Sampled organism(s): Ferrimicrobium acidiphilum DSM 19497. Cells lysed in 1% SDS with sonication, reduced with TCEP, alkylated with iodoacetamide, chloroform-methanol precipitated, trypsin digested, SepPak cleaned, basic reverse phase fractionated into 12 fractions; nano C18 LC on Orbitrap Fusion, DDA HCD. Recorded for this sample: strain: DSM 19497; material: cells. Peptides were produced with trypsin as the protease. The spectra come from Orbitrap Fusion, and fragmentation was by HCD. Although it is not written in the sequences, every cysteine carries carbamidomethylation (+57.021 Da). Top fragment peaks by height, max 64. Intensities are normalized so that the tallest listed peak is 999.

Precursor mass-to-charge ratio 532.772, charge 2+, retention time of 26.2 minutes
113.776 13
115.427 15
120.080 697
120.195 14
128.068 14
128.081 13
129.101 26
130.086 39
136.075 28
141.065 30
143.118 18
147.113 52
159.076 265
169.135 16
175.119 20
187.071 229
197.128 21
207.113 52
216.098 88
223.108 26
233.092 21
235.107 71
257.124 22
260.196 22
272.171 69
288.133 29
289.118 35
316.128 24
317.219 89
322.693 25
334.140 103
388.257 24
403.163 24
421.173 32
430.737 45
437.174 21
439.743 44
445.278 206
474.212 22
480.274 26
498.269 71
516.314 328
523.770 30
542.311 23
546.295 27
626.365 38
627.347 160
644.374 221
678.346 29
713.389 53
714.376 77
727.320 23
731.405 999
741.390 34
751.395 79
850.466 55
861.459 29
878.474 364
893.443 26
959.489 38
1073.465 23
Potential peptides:
  N[Deamidated]AFSQAGAGLK	98%
Modified residues: deamidation on N1
Molecular formula: C46H73N13O16
Calculated monoisotopic mass: 1063.5298 Da
Cleavages seen: 9 of 10
From protein: UPF0145 protein FEAC_18460 (FEAC_18460, A0A0D8FVT5)
Protein's organism: Ferrimicrobium acidiphilum
Measured neutral mass: 1063.529 Da
Peaks accounted for:
m/z 731.405: y8
m/z 120.080: immonium F
m/z 878.474: y9
m/z 516.314: y6
m/z 159.076: a2
m/z 187.071: b2
m/z 644.374: y7
m/z 445.278: y5
m/z 627.347: y7-NH3
m/z 334.140: b3
m/z 317.219: y3
m/z 216.098: internal SQ
m/z 714.376: y8-NH3
m/z 235.107: internal FS
m/z 713.389: y8-H2O
m/z 147.113: y1
m/z 207.113: internal FS-CO
m/z 430.737: y9-H2O(2+)
m/z 439.743: y9(2+)
m/z 130.086: y1-NH3
m/z 421.173: b4
m/z 523.770: p-H2O(2+)
m/z 129.101: y1-H2O
m/z 322.693: y7(2+)
m/z 388.257: y4
m/z 316.128: b3-H2O
m/z 403.163: b4-H2O
m/z 257.124: internal QAG
m/z 260.196: y2